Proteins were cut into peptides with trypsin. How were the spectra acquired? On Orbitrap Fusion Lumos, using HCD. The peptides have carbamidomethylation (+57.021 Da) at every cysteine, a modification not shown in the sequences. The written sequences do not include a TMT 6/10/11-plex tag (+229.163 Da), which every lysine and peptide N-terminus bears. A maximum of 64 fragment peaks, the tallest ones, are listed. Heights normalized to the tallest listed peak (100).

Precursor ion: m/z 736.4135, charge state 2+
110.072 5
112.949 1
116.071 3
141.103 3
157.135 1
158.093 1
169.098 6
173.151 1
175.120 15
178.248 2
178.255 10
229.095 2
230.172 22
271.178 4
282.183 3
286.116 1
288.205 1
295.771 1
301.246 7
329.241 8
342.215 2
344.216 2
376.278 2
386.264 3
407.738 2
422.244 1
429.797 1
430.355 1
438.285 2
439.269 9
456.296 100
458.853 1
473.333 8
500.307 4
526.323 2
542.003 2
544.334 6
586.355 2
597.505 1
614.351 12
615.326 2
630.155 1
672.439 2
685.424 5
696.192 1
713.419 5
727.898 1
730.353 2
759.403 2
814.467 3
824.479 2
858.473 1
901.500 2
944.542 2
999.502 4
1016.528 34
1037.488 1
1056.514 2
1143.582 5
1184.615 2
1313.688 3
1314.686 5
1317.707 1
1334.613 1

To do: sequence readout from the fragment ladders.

Precursor at m/z 736.4135 and 2+, hence neutral mass 1470.812 Da.

With water plus a proton (19.018) as the starting point, the y ladder from the C-terminus reads:
y1 175.120: +156.102 = R
y2 288.205: +113.085 = L/I
y4 456.296: +168.091 = a gap that may be A + P (this step gives no order)
y 759.403: +303.107 = an unresolved gap
y 858.473: +99.070 = V
y 1143.582: +285.109 = an unresolved gap
Last y ion to MH+: 328.24 = V with the terminal +229.16

b ladder, starting at 1.007 for a proton, read from the N-terminus:
b1 329.241: +328.234 = V with the terminal +229.16
b2 386.264: +57.023 = G
b3 500.307: +114.043 = N
b4 614.351: +114.044 = N
b5 713.419: +99.068 = V
b6 814.467: +101.048 = T
b7 901.500: +87.033 = S
b8 1016.528: +115.028 = D
b10 1184.615: +168.087 = a gap that may be A + P (this step gives no order)
Gap from the last b ion to MH+ - H2O: 269.19 = a gap that may be L/I + R (this step gives no order)

Sequence with mass gaps: VGNNVTSD[168.087]LR. Read L as L or I.

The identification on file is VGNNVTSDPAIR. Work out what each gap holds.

168.087 Da is PA, whose residues add up to 168.090.
Calculated mass 1470.799 Da; observed 1470.812 Da.

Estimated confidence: confident
Fragment annotation:
141.103	int PA-CO
158.093	y1-NH3
169.098	int PA
175.120	y1
229.095	int NN
230.172	whole tag
271.178	y2-NH3
282.183	int PAI
286.116	int GNN
288.205	y2
301.246	a1
329.241	b1
342.215	y3-NH3
386.264	b2
438.285	y4-H2O
439.269	y4-NH3
456.296	y4
500.307	b3
586.355	a4
614.351	b4
685.424	a5
713.419	b5
727.898	precursor-NH3(2+)
759.403	y7
814.467	b6
858.473	y8
901.500	b7
999.502	b8-NH3
1016.528	b8
1143.582	y11
1184.615	b10